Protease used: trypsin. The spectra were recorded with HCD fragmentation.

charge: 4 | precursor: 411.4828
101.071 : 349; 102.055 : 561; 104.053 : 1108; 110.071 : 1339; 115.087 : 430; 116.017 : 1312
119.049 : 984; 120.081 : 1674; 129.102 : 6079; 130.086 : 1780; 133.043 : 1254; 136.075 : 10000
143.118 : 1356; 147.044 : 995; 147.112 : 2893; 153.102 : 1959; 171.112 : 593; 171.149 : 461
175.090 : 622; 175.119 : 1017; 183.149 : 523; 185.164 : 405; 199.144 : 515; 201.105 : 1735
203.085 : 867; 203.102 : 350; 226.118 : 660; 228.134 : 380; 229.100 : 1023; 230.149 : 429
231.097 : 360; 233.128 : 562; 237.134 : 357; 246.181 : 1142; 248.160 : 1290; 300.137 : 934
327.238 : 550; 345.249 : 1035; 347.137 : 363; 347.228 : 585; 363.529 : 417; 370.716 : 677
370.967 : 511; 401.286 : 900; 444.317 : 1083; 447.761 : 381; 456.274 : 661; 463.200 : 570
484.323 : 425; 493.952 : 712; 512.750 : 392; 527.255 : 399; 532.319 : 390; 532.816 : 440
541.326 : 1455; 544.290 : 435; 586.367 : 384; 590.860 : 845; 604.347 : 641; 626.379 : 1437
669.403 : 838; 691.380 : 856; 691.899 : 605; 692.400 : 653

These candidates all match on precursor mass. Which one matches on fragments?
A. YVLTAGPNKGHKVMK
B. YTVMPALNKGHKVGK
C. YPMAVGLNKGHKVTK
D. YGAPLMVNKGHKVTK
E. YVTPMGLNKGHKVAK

Final answer: C, YPMAVGLNKGHKVTK. The b and y ions that match come to 2 for A, 2 for B, 11 for C, 6 for D and 2 for E.

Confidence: 0.99
Fragment matches:
147.112 y1
248.160 y2
347.228 y3
669.403 y6
456.274 y8++
541.326 y10++
590.860 y11++
626.379 y12++
691.899 y13++
493.952 y14+++
370.716 y14++++
463.200 b4
129.102 y1-H2O
130.086 y1-NH3
230.149 y2-H2O
447.761 y8-NH3++
532.319 y10-H2O++
532.816 y10-NH3++
233.128 a2
143.118 int. AV-CO
171.112 int. AV
175.090 int. MA-CO
201.105 int. PM-CO
203.085 int. MA
228.134 int. LN
229.100 int. PM
300.137 int. PMA
104.053 imm M
110.071 imm H
136.075 imm Y
370.967 y14++++ iso1
692.400 y13++ iso1